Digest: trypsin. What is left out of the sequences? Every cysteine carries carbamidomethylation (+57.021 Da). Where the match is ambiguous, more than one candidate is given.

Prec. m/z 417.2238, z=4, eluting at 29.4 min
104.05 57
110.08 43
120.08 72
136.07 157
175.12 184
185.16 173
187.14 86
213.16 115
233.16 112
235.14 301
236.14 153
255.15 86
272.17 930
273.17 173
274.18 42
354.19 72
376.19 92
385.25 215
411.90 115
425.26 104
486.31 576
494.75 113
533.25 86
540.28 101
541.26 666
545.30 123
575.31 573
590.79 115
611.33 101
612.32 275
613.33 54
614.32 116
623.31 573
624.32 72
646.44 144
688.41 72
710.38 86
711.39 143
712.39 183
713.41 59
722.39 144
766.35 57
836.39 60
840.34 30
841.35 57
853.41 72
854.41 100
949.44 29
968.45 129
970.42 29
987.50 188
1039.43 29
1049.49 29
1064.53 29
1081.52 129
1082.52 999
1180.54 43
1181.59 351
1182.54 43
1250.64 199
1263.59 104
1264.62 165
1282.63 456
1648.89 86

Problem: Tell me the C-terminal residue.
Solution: It is arginine (R).

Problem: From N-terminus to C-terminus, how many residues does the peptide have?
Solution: 14 amino acid residues.

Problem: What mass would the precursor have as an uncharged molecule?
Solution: 1664.866 Da, obtained as 4 × (m/z − 1.00728).

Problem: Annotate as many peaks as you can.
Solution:
175.12: y1
235.14: y4-NH3++
255.15: y2-NH3
272.17: y2
385.25: y3
486.31: y4
541.26: b9++
590.79: b10++
766.35: b6
836.39: b7-NH3
853.41: b7
949.44: b8-NH3
1081.52: b9
1263.59: b11-H2O
1264.62: b11-NH3

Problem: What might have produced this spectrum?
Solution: IKEHEESLDVTIPR
Match probability: 99%

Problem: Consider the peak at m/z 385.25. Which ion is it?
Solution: It is y3 at m/z 385.25: the last 3 residues (IPR), charge 1+.

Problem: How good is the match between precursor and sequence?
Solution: The calculated m/z comes out at 417.2256, for an error of -4.3 ppm.